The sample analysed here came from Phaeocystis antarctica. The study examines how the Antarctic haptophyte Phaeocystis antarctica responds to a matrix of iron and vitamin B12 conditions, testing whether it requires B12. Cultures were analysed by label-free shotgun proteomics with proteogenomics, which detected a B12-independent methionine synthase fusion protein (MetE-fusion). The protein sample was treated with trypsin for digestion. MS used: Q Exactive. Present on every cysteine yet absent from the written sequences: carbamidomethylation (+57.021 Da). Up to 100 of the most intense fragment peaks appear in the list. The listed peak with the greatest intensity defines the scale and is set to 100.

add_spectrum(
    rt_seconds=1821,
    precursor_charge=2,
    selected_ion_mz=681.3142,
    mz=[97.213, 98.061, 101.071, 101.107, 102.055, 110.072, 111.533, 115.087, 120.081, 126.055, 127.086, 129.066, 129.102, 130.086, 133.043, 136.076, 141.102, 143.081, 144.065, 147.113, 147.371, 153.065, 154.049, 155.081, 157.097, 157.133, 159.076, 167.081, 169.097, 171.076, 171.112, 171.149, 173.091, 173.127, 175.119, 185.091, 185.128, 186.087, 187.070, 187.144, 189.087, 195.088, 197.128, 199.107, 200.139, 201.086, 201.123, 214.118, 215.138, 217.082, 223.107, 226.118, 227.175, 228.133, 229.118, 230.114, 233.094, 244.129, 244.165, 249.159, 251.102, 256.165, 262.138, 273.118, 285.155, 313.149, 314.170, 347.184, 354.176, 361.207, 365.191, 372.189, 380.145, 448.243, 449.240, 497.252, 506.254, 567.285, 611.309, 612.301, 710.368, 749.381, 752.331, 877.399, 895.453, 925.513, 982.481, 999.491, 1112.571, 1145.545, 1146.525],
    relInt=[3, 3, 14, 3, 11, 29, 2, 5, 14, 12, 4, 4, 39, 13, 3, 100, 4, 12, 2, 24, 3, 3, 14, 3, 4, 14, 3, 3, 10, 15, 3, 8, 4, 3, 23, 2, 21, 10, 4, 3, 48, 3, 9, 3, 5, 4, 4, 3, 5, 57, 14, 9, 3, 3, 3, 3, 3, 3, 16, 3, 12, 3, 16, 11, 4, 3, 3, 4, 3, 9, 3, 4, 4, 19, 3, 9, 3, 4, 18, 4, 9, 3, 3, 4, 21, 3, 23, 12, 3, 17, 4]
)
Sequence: SEYSGQVYSVDK, probability 0.99
PTMs: none | Chemical formula: C59H88N14O23 | Theoretical neutral mass: 1360.6147 Da | Precursor mass error: -0.6 ppm | Bond coverage: 9 of 11 | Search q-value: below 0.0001 | Protein match: DNA-directed RNA polymerase (rpoC2, G9FID0) | Measured neutral mass: 1360.614 Da | Stretches of unproven order: S1-E2, G5-Q6
What each peak is:
136.076 → Y immonium
217.082 → b(2)
189.087 → a(2)
129.102 → y(1)-18
147.113 → y(1)
982.481 → y(9)
895.453 → y(8)
448.243 → y(4)
611.309 → y(5)
1145.545 → y(10)
262.138 → y(2)
101.071 → Q immonium
223.107 → YS-28 internal
130.086 → y(1)-17
251.102 → YS internal
273.118 → SGQ internal
102.055 → E immonium
186.087 → GQ internal
361.207 → y(3)
710.368 → y(6)
200.139 → QV-28 internal
372.189 → SGQV internal
380.145 → b(3)
285.155 → GQV internal
449.240 → VYSV internal
233.094 → YS-18 internal
228.133 → QV internal
244.129 → y(2)-18
101.107 → K immonium